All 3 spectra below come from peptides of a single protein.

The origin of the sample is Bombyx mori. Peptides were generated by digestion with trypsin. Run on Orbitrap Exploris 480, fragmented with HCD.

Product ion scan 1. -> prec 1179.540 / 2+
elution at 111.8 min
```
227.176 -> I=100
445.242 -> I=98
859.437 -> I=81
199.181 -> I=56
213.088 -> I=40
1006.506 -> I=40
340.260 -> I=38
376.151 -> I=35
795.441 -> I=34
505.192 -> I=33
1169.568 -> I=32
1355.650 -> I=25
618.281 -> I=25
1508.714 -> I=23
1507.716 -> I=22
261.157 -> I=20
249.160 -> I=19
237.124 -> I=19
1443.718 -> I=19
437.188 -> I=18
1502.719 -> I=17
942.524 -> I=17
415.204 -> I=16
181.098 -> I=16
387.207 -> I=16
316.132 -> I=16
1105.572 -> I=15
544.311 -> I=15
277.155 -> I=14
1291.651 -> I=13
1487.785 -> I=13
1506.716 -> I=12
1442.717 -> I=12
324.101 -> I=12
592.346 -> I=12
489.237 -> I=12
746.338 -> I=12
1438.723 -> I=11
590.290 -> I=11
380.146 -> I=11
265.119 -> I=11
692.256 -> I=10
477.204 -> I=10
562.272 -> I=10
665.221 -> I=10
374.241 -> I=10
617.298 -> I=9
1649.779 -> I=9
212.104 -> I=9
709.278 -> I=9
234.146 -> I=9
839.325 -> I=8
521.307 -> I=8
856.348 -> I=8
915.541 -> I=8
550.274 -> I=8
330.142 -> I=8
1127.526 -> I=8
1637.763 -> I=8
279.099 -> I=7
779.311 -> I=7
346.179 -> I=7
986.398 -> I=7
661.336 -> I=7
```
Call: TYDSNQFFWYFPAM[Oxidation]VPNSK 90%
Annotation:
y2	234.146
y4	445.242
y5	544.311
y8	859.437
y9	1006.506
y10	1169.568
y11	1355.650
y12	1502.719
y13	1649.779
b2	265.119
b3	380.146
b6	709.278
b7	856.348
y8-64	795.441
y10-64	1105.572
y11-64	1291.651
y12-64	1438.723
b6-17	692.256
b7-17	839.325
b8-17	986.398
a2	237.124
int(PAM[Oxidation])	316.132
int(SNQ)	330.142
int(PAM[Oxidation]V)	415.204

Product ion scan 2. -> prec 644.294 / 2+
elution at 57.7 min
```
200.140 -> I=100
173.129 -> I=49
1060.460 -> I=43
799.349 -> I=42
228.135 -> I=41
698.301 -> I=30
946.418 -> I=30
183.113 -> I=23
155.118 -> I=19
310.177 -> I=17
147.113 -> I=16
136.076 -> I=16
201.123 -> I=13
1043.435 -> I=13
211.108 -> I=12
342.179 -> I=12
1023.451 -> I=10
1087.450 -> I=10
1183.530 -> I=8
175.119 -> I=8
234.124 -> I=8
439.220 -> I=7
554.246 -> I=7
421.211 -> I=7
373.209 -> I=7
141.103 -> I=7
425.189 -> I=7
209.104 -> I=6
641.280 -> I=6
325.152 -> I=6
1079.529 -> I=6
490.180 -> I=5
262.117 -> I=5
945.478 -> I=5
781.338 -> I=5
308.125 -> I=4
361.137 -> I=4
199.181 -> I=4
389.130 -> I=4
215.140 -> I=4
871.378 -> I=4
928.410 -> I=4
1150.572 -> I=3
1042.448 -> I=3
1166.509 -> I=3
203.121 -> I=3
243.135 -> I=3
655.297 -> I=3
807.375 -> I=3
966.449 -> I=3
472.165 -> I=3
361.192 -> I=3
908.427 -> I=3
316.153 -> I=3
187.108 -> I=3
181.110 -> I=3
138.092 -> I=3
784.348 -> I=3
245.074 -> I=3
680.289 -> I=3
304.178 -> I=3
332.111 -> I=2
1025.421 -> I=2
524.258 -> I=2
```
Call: NLNFTGSDEYK 90%
Annotation:
y1	147.113
y2	310.177
y3	439.220
y4	554.246
y5	641.280
y6	698.301
y7	799.349
y8	946.418
y9	1060.460
b2	228.135
b3	342.179
y3-18	421.211
y6-18	680.289
y7-18	781.338
y8-18	928.410
y9-18	1042.448
y9-17	1043.435
b2-17	211.108
b3-17	325.152
a2	200.140
int(NF-28)	234.124
int(NF)	262.117
int(SDE)	332.111
int(TGSD)	361.137
int(GSDE)	389.130
immonium Y	136.076
Likely interfering peptide: TVDTSEMVM[Oxidation]MK (2+), giving b2 201.123, b3 316.153, y3 425.189, y4 524.258, y5 655.297, y7 871.378, y9 1087.450

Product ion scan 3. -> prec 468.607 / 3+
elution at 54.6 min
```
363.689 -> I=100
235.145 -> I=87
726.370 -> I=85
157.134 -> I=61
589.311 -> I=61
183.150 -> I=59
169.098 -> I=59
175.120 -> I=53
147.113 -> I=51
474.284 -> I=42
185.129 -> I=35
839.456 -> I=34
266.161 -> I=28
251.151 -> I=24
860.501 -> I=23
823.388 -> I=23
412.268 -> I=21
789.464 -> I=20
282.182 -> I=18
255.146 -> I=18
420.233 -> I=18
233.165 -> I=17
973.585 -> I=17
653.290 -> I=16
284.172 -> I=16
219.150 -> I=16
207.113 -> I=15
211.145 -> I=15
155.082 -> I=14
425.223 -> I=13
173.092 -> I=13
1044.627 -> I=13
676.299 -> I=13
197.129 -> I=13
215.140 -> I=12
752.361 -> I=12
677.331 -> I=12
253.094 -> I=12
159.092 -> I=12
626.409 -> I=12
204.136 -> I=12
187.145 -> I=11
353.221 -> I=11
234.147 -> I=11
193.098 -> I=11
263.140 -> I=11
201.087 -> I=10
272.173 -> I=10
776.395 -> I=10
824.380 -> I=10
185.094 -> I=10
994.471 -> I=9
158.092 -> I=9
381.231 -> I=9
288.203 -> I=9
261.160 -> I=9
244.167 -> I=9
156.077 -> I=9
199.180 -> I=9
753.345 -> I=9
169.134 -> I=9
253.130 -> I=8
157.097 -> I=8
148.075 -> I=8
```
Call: YVPALAYTIHKK 98%
Annotation:
y1	147.113
y3	412.268
y6	789.464
y7	860.501
y8	973.585
y9	1044.627
y10^3	381.231
b2	263.140
a2	235.145

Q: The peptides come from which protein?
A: Carboxypeptidase (101740973, A0A8R1WLE0).

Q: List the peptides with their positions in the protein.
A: TYDSNQFFWYFPAMVPNSK (78-96), YVPALAYTIHKK (204-215), NLNFTGSDEYK (396-406).

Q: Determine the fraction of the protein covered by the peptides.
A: 42 of 475 residues; coverage 9%.